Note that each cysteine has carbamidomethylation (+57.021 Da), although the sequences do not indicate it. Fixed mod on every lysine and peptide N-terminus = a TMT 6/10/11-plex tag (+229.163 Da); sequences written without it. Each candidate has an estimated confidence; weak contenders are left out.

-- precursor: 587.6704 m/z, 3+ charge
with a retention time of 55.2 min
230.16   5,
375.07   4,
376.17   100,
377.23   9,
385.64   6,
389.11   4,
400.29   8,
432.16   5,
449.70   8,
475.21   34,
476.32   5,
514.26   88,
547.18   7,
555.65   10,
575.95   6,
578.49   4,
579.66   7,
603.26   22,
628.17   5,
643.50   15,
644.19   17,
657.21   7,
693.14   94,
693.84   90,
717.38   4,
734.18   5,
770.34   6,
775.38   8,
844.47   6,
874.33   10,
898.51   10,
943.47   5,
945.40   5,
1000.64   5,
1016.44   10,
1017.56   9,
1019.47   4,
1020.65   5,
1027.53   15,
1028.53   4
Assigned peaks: y1 = 376.17 | y1 13C = 377.23 | b5(2+) = 385.64 | y5(2+) = 432.16 | b6(2+) = 449.70 | y2 = 475.21 | y2 13C = 476.32 | b7(2+) = 514.26 | b8(2+) = 579.66 | y3 = 603.26 | b9(2+) = 644.19 | b4 = 657.21 | b10(2+) = 693.14 | b5 = 770.34 | b6 = 898.51 | b7 = 1027.53 | b7 13C = 1028.53
ID: VEAQLQEMQVK
Assignment confidence: almost certain
PTMs: only the fixed ones
Molecular formula: C71[13C]8H135N17[15N]2O23S
Calculated monoisotopic mass: 1759.9908 Da
Error: -0.8 ppm
Explained intensity: 65%
Bonds covered: 7 of 10
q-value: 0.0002

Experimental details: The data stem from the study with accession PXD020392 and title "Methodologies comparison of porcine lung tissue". The sample material stems from Sus scrofa domesticus. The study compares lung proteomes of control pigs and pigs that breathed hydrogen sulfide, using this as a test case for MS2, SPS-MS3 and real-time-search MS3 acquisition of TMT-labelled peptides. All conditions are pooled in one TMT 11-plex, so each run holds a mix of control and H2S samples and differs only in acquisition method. Sample details: material: lung tissue; tmt mix: control and hydrogen sulfide inhalation lung samples; fraction: fraction 4. Peptides were generated by digestion with trypsin. Instrument used: Orbitrap Fusion Lumos. Fragmentation used: CID. Fragment m/z values are accurate only to about 0.5.